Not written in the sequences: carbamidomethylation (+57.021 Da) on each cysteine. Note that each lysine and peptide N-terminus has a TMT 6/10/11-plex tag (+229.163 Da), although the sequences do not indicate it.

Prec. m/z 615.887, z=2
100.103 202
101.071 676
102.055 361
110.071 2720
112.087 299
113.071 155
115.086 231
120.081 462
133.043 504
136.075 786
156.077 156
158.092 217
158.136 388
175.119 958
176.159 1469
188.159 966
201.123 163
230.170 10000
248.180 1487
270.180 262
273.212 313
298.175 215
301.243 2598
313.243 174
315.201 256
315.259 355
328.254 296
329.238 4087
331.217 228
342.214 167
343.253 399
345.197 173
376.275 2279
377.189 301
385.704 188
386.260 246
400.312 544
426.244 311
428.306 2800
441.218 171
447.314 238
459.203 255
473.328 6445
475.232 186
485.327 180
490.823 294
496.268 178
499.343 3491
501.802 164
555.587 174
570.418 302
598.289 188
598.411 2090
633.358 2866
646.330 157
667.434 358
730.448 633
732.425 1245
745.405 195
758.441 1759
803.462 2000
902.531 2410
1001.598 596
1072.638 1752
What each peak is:
y1+ +K	376.275
y2+ +P	473.328
y3+ +C	633.358
y4+ +V	732.425
y5+ +A	803.462
y6+ +V	902.531
b1+ +V	329.238
b2+ +V	428.306
b3+ +A	499.343
b4+ +V	598.411
b5+ +C	758.441
a1+	301.243
a2+	400.312
a4+	570.418
a5+	730.448
int VAV	270.180
imm. C(cam)	133.043
cleaved tag	230.170
Leading candidate: VVAVCPK, firm, 99%
Mods: only the fixed ones; Chemical formula: C50[13C]8H101N11[15N]2O13S; Theoretical neutral mass: 1229.7572 Da; Intensity explained: 69%; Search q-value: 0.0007; Protein: Rapamycin-insensitive companion of mTOR (NEMVEDRAFT_v1g10046, A7SRE9); Residues: 66-72; Stretches of unproven order: none

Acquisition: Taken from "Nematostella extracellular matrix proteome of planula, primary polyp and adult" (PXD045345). Sample organism: Nematostella vectensis. Experimental condition: material: decellularized mesoglea (extracellular matrix). Enzyme: trypsin. Instrument: Q Exactive.